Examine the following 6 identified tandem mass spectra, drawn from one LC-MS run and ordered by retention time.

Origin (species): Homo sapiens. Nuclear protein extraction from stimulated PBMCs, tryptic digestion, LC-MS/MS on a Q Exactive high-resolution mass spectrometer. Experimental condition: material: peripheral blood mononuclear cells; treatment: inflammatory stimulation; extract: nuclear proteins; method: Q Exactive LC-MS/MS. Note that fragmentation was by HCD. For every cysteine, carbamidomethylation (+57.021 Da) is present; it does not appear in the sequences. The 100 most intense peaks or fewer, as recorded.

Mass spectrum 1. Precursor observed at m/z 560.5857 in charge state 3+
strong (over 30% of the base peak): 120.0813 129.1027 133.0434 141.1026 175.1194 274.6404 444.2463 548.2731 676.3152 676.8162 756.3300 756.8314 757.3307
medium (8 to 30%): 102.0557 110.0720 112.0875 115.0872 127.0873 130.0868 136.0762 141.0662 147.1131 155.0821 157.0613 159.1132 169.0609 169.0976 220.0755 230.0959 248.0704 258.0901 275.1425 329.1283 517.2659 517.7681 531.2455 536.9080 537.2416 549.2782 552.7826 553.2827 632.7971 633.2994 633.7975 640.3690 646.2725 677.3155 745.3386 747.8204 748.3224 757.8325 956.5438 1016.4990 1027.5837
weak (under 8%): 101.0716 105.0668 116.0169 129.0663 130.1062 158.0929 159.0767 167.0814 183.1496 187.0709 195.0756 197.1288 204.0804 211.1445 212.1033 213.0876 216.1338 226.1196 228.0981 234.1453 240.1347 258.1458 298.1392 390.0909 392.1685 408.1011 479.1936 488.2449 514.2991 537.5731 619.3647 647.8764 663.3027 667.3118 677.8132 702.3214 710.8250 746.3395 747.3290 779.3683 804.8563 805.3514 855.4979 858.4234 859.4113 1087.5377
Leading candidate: APCSCAGTLVDCGRR, 0.99
Backbone bonds with an ion: 9 of 14 | Source protein: Platelet glycoprotein Ib beta chain (GP1BB, P13224) | Species: Homo sapiens | Residues whose order the peaks leave open: G7-V10, C12-R14
Fragment annotation:
immonium R-NH3 112.0875
immonium C(cam) 133.0434
a2 141.1026
y1-NH3 158.0929
b2 169.0976
y1 175.1194
y4++ 274.6404
y4++ iso1 275.1425
b3 329.1283
int(CSC-H2O) 390.0909
int(CSC) 408.1011
y9++ 517.2659
y9++ iso1 517.7681
y4-NH3 531.2455
y14+++ 536.9080
y14+++ iso1 537.2416
y14+++ iso2 537.5731
y4 548.2731
y4 iso1 549.2782
y10++ 552.7826
y10++ iso1 553.2827
y11++ 632.7971
y11++ iso1 633.2994
y11++ iso2 633.7975
y5-NH3 646.2725
y5 663.3027
y12-H2O++ 667.3118
y12++ 676.3152
y12++ iso1 676.8162
y12++ iso2 677.3155
y12++ iso3 677.8132
y6-NH3 745.3386
y6-NH3 iso1 746.3395
y13-H2O++ 747.3290
y13-NH3++ 747.8204
y13-NH3++ iso1 748.3224
y13++ 756.3300
y13++ iso1 756.8314
y13++ iso2 757.3307
y13++ iso3 757.8325
y14++ 804.8563
y14++ iso1 805.3514
y7-NH3 858.4234
y9-NH3 1016.4990
y10-NH3 1087.5377

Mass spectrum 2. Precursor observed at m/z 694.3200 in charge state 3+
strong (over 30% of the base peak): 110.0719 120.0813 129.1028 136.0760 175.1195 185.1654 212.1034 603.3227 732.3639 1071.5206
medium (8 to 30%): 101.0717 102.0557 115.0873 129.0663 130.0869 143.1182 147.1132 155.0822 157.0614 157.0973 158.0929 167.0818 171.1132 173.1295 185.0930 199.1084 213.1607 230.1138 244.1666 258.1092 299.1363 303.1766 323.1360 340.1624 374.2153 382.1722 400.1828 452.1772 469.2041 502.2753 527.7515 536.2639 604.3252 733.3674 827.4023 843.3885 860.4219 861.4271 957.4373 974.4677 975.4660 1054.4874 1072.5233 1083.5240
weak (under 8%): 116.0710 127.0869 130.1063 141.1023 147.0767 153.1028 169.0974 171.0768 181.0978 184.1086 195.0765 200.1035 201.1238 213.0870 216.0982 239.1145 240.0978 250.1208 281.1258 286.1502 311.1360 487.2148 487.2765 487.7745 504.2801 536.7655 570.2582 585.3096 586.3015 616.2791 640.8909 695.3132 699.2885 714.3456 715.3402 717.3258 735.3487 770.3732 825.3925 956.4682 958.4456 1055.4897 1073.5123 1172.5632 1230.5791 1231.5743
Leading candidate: SSTPSNTSFTPNQETQAQR, 0.99
Backbone bonds with an ion: 10 of 18 | Source protein: Myeloid cell nuclear differentiation antigen (MNDA, P41218) | Species: Homo sapiens | Residues whose order the peaks leave open: S1-F9
Fragment annotation:
immonium Q 101.0717
immonium E 102.0557
immonium F 120.0813
a2 147.0767
b2-H2O 157.0614
y1-NH3 158.0929
y1 175.1195
b3-H2O 258.1092
int(PSN-H2O) 281.1258
y2-NH3 286.1502
int(PSN) 299.1363
y2 303.1766
int(PNQ) 340.1624
y3 374.2153
int(TPSN) 400.1828
int(PNQE) 469.2041
int(QETQ) 487.2148
y4 502.2753
y9-NH3++ 527.7515
y9++ 536.2639
y9++ iso1 536.7655
y5-H2O 585.3096
y5-NH3 586.3015
y5 603.3227
y5 iso1 604.3252
y6-NH3 715.3402
y6 732.3639
y6 iso1 733.3674
y7 860.4219
y7 iso1 861.4271
y8-NH3 957.4373
y8-NH3 iso1 958.4456
y8 974.4677
y8 iso1 975.4660
y9-NH3 1054.4874
y9-NH3 iso1 1055.4897
y9 1071.5206
y9 iso1 1072.5233
y10 1172.5632

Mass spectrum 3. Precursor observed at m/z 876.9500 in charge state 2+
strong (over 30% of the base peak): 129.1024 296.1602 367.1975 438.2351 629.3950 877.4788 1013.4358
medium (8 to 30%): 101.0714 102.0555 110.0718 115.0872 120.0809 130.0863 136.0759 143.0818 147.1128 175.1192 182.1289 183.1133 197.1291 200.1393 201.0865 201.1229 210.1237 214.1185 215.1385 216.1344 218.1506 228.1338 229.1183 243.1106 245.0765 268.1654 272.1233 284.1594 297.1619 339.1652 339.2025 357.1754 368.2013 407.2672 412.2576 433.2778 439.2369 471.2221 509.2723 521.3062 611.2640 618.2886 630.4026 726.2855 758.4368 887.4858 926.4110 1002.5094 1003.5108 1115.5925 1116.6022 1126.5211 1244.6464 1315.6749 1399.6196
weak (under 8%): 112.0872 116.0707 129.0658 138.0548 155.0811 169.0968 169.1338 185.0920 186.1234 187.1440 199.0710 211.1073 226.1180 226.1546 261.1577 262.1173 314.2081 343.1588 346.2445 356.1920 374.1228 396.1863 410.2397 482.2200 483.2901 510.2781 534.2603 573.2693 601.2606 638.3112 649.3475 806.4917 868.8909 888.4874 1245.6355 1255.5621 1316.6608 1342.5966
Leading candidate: (pyro)-QLAAAAEIDEEPVSKAK, 0.90
Backbone bonds with an ion: 13 of 16 | Source protein: Nascent polypeptide-associated complex subunit alpha (NACA, Q13765) | Species: Homo sapiens | Residues whose order the peaks leave open: Q1-A3, P12-V13
Fragment annotation:
immonium Q 101.0714
immonium E 102.0555
y1-H2O 129.1024
y1-NH3 130.0863
y1 147.1128
a2 197.1291
y2-H2O 200.1393
y2-NH3 201.1229
int(AAA) 214.1185
y2 218.1506
a3 268.1654
int(AAE) 272.1233
int(PVS) 284.1594
b3 296.1602
b3 iso1 297.1619
a4 339.2025
int(AAAE) 343.1588
y3 346.2445
b4 367.1975
b4 iso1 368.2013
a5 410.2397
int(PVSK) 412.2576
y4 433.2778
b5 438.2351
b5 iso1 439.2369
int(PVSKA) 483.2901
b6 509.2723
b6 iso1 510.2781
y6 629.3950
y6 iso1 630.4026
b7 638.3112
y7 758.4368
y8 887.4858
y8 iso1 888.4874
y9 1002.5094
y9 iso1 1003.5108
y10 1115.5925
y10 iso1 1116.6022
y11 1244.6464
y12 1315.6749
Probably mixed in: QVQGSEISSIDEFCR, 2+, precursor 877.90. Ions: y1 175.1192, b2 228.1338, b3 356.1920, y3 482.2200, y4 611.2640, y5 726.2855, y8 1013.4358, y9 1126.5211, y10 1255.5621, y11 1342.5966, y12 1399.6196

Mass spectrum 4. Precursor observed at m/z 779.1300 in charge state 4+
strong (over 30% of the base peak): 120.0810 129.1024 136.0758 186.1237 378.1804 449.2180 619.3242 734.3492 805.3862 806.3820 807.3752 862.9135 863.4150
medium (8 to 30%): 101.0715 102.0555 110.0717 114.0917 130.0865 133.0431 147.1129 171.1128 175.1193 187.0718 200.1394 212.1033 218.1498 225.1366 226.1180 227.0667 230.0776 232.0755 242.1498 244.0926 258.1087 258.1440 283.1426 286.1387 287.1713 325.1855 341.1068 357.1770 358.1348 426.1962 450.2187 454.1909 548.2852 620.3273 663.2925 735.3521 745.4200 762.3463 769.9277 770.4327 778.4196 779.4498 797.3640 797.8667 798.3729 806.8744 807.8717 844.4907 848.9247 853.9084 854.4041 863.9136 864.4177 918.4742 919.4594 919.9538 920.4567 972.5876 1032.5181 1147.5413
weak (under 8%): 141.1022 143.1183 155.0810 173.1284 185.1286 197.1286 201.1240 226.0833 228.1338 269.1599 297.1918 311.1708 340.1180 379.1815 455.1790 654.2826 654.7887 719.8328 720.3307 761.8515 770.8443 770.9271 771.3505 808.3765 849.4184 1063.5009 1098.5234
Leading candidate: GKTPGAVNACHLSCSALLQDNIADAVACAK as its M+1 isotope, 0.85 / GKTPGAVNACHLSCSALLQ(deam)DNIADAVACAK, 0.05
Backbone bonds with an ion: 15 of 29 | Source protein: Lysozyme C (LYZ, P61626) | Species: Homo sapiens | Residues whose order the peaks leave open: G1-K2, P4-L17
Fragment annotation for the first candidate:
immonium Q 101.0715
immonium H 110.0717
y1-H2O 129.1024
y1-NH3 130.0865
immonium C(cam) 133.0431
int(AV-CO) 143.1183
y1 147.1129
int(PG) 155.0810
int(AV) 171.1128
int(AL) 185.1286
b2 186.1237
int(AD) 187.0718
y2-H2O 200.1394
y2-NH3 201.1240
y2 218.1498
int(PGA) 226.1180
int(NI) 228.1338
int(DN) 230.0776
int(AC) 232.0755
int(LQ) 242.1498
int(QD) 244.0926
int(ADA) 258.1087
b3-H2O 269.1599
int(DAV) 286.1387
b3 287.1713
int(PGAV) 325.1855
int(LQD) 357.1770
int(QDN) 358.1348
y3 378.1804
y3 iso1 379.1815
y4 449.2180
y4 iso1 450.2187
y5 548.2852
y6 619.3242
y6 iso1 620.3273
y7 734.3492
y7 iso1 735.3521
b15-H2O++ 761.8515
b15-NH3++ 762.3463
b16-H2O++ 797.3640
b16-H2O++ iso1 797.8667
b16-H2O++ iso2 798.3729
y8 805.3862
b17-H2O++ 853.9084
b17-NH3++ 854.4041
b17++ 862.9135
b17++ iso1 863.4150
b17++ iso2 863.9136
b17++ iso3 864.4177
y9 918.4742
b18++ 919.4594
b18++ iso1 919.9538
b18++ iso2 920.4567
y10 1032.5181
y11 1147.5413

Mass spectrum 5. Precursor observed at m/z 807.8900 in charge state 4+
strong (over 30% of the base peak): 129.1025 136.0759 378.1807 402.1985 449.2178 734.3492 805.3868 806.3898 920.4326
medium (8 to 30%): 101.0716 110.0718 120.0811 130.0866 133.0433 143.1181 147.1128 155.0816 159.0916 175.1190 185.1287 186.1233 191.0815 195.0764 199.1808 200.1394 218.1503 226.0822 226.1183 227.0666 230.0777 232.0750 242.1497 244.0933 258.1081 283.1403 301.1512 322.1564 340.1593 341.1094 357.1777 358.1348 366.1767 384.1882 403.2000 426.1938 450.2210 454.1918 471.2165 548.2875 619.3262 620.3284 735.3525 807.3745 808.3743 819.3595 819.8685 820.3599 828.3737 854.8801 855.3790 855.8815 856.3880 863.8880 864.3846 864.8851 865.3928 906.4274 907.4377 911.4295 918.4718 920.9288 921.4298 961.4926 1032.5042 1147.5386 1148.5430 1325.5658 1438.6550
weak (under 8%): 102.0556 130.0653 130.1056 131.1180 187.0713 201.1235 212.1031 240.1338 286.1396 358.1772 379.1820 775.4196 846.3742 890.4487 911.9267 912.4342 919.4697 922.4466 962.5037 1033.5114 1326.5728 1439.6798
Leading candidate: DGKTPGAVNACHLSCSALLQDNIADAVACAK as its M+1 isotope, 0.90
Backbone bonds with an ion: 16 of 30 | Source protein: Lysozyme C (LYZ, P61626) | Species: Homo sapiens | Residues whose order the peaks leave open: D1-K3, P5-S16, L19-Q20
Fragment annotation:
immonium Q 101.0716
immonium H 110.0718
y1-H2O 129.1025
y1-NH3 130.0866
y1-H2O iso1 130.1056
immonium C(cam) 133.0433
y1 147.1128
int(PG) 155.0816
int(AL) 185.1287
int(GK) 186.1233
int(AD) 187.0713
y2-H2O 200.1394
y2-NH3 201.1235
y2 218.1503
int(PGA) 226.1183
int(DN) 230.0777
int(AC) 232.0750
int(LQ) 242.1497
int(QD) 244.0933
int(ADA) 258.1081
b3-H2O 283.1403
int(DAV) 286.1396
b3 301.1512
int(LQD) 357.1777
int(QDN) 358.1348
y3 378.1807
y3 iso1 379.1820
b4-H2O 384.1882
b4 402.1985
b4 iso1 403.2000
y4 449.2178
y4 iso1 450.2210
int(LQDN) 471.2165
y5 548.2875
y6 619.3262
y6 iso1 620.3284
y7 734.3492
y7 iso1 735.3525
y8 805.3868
y8 iso1 806.3898
b16-H2O++ 819.3595
b16-H2O++ iso1 819.8685
b16++ 828.3737
b17-H2O++ 854.8801
b17-NH3++ 855.3790
b17-NH3++ iso1 855.8815
b17-NH3++ iso2 856.3880
b17++ 863.8880
b17++ iso1 864.3846
b17++ iso2 864.8851
b17++ iso3 865.3928
b18-H2O++ 911.4295
b18-H2O++ iso1 911.9267
b18-H2O++ iso2 912.4342
y9 918.4718
y9 iso1 919.4697
b18++ 920.4326
b18++ iso1 920.9288
b18++ iso2 921.4298
y10 1032.5042
y10 iso1 1033.5114
y11 1147.5386
y11 iso1 1148.5430

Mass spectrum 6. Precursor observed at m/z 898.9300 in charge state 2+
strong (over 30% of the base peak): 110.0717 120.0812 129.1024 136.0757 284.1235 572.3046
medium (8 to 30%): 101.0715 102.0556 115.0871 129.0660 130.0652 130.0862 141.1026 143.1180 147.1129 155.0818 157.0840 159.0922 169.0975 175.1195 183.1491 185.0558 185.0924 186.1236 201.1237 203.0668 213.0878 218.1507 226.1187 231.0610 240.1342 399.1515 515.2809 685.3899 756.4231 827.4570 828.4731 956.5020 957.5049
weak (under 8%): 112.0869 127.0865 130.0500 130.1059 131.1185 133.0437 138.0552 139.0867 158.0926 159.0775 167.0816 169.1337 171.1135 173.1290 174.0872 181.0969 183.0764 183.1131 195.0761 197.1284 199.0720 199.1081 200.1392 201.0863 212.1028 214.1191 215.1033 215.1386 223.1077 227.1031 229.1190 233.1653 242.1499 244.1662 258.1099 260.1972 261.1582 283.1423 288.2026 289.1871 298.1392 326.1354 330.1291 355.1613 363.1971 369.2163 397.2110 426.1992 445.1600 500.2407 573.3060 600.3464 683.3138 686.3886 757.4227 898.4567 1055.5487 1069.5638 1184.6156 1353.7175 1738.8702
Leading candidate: DDVDPADIEAAIGPEAAK, 0.99
Backbone bonds with an ion: 13 of 17 | Source protein: RNA exonuclease 4 (REXO4, Q9GZR2) | Species: Homo sapiens | Residues whose order the peaks leave open: P5-A6, D7-I8, P14-E15
Fragment annotation:
immonium E 102.0556
y1-H2O 129.1024
y1-NH3 130.0862
y1 147.1129
y2-H2O 200.1392
y2-NH3 201.1237
a2 203.0668
y2 218.1507
b2 231.0610
int(AIG) 242.1499
int(DPA) 284.1235
y3 289.1871
int(PEA) 298.1392
b3 330.1291
int(GPEA) 355.1613
int(PADI) 397.2110
int(DPAD) 399.1515
b4 445.1600
y5 515.2809
y6 572.3046
y6 iso1 573.3060
y7 685.3899
y7 iso1 686.3886
y8 756.4231
y8 iso1 757.4227
y9 827.4570
y10 956.5020
y10 iso1 957.5049
y12 1184.6156